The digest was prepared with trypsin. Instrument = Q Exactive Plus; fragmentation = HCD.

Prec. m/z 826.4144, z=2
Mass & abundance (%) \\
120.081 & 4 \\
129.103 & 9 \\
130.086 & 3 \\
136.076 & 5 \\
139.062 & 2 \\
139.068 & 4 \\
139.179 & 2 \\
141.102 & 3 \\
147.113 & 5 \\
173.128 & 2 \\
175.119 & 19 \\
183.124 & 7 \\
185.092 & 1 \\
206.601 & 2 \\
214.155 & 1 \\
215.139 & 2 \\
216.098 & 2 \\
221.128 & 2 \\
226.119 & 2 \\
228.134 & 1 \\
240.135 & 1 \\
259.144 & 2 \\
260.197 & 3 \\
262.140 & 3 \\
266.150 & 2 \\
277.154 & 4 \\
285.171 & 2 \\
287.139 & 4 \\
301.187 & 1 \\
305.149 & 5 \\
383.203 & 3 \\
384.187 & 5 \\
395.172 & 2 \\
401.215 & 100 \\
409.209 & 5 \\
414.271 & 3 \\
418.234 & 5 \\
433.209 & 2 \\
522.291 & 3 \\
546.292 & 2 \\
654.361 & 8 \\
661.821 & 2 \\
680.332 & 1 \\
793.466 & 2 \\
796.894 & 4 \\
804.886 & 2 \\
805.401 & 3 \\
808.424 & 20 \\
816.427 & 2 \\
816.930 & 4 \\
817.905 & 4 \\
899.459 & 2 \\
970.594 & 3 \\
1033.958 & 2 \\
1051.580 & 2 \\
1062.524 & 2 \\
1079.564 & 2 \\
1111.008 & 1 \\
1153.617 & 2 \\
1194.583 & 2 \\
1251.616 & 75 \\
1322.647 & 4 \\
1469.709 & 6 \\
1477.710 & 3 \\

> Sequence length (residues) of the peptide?
13 residues.

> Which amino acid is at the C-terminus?
R (arginine).

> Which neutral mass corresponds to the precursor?
The m/z less the proton mass (1.00728), all multiplied by 2, is 1650.814 Da.

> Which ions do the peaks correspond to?
175.119 y1+, 401.215 y3+, 899.459 y8+, 1062.524 y9+, 1322.647 y11+, 661.821 y11++, 1469.709 y12+, 183.124 b1+, 1079.564 b8+, 1251.616 b10+, 1477.710 b12+, 287.139 y2-NH3+, 383.203 y3-H2O+, 384.187 y3-NH3+, 1051.580 a8+, 817.905 precursor-NH3++, 228.134 internal NI, 120.081 F immonium, 136.076 Y immonium

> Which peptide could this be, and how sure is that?
* [Delta:H(2)C(2)]-RFPYYNIVGDPER, very likely, 85%

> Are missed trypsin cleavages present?
The count is 1, after R1.